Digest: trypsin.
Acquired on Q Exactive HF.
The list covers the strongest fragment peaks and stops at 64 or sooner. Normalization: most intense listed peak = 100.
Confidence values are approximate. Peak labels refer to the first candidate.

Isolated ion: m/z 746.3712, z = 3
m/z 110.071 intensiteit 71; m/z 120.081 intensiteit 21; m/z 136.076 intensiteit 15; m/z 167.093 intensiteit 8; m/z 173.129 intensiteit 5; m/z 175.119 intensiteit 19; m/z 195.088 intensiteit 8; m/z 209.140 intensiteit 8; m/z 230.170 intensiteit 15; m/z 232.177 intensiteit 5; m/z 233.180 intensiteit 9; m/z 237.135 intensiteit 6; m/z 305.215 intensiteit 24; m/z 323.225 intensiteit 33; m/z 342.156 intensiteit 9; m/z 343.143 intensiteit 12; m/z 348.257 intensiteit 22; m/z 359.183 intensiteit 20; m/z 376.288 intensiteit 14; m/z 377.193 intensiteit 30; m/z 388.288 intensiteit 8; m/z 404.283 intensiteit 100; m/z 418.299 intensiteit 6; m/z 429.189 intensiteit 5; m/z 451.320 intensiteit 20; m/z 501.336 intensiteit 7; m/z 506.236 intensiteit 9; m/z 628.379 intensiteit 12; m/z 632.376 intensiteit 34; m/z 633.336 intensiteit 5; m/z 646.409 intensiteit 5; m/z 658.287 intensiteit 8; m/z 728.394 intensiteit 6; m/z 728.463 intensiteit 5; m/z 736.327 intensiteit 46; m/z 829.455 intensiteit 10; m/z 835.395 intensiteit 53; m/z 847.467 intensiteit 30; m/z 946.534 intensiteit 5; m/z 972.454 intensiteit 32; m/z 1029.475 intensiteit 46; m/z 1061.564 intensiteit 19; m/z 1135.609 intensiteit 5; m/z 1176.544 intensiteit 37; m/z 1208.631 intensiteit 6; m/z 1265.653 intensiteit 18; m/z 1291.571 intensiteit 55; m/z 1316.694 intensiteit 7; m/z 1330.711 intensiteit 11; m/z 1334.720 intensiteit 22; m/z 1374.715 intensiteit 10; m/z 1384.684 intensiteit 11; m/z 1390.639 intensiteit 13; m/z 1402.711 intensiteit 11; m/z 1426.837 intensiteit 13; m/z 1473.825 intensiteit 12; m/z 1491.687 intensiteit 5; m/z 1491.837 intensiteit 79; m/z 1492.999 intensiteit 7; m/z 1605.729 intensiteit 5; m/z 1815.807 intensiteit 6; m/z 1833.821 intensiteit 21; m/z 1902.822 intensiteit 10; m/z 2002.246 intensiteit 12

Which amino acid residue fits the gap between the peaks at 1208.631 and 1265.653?
The interval measures 57.022 and matches glycine (G), residue mass 57.021.

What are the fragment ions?
175.119  y1
377.193  y2
506.236  y3
736.327  y5
835.395  y6
972.454  y7
1029.475  y8
1176.544  y9
1291.571  y10
1390.639  y11
1491.687  y12
1605.729  y13
1833.821  y15
404.283  b1
501.336  b2
632.376  b3
847.467  b5
946.534  b6
1061.564  b7
1208.631  b8
1265.653  b9
1402.711  b10
359.183  y2-H2O
1815.807  y15-H2O
829.455  b5-H2O
376.288  a1
1374.715  a10
167.093  int(GH-CO)
195.088  int(GH)
209.140  int(HV-CO)
237.135  int(HV)
342.156  int(FGH)
343.143  int(PMN)
658.287  int(PMNTVD)
110.071  imm H
120.081  imm F
305.215  tag ion

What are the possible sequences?
[TMTpro]-VPMNTVDFGHVTEEW[Oxidation]R
Match confidence: 90%
Close rivals: none

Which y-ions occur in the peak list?
y1, y2, y3, y5, y6, y7, y8, y9, y10, y11, y12, y13 and y15.

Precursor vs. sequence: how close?
Theory gives m/z 746.3709; the error is then +0.5 ppm.

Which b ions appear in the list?
b1, b2, b3, b5, b6, b7, b8, b9 and b10.